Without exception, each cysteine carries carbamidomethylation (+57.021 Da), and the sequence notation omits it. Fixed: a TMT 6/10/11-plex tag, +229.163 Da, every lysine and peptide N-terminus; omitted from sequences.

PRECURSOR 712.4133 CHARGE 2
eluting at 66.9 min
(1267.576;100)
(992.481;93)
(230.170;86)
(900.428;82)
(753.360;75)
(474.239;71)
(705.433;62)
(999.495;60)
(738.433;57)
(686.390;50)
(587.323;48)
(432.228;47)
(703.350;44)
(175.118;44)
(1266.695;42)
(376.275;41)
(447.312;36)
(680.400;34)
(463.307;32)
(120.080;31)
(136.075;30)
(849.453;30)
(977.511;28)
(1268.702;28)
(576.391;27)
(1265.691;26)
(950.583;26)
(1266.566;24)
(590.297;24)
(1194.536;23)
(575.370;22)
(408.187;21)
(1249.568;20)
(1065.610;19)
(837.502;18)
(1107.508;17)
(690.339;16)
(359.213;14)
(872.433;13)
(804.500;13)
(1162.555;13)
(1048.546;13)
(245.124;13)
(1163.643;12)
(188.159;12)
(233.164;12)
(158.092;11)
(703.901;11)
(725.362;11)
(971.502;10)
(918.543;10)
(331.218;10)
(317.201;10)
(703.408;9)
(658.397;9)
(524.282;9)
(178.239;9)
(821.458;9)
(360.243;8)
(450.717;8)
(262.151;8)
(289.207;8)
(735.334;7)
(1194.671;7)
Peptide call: EDLVYQAK (almost certain)
Mods: only the fixed ones
Molecular formula: C59[13C]8H108N12[15N]2O19
Calculated monoisotopic mass: 1422.8124 Da
Intensity explained: 35%
Bonds covered: 7 of 7
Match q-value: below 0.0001
Protein: 14-3-3 domain-containing protein (YWHAE, A0ABI8AMK1)
Order taken from the database: none
Explained peaks: {"y1+": 376.275, "y2+": 447.312, "y3+": 575.370, "y4+": 738.433, "y5+": 837.502, "y6+": 950.583, "y7+": 1065.610, "b1+": 359.213, "b2+": 474.239, "b3+": 587.323, "b4+": 686.390, "b5+": 849.453, "b6+": 977.511, "b7+": 1048.546, "a1+": 331.218, "a4+": 658.397, "a5+": 821.458, "prec-H2O++": 703.408, "prec-NH3++": 703.901, "Y immonium": 136.075, "intact tag": 230.170}

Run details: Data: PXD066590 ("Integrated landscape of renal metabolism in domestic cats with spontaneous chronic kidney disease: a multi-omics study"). In terms of species, the sample is from Felis catus. Conditions of this sample: material: kidney cortex. Protein cleavage by trypsin. Acquisition instrument: Orbitrap Fusion Lumos.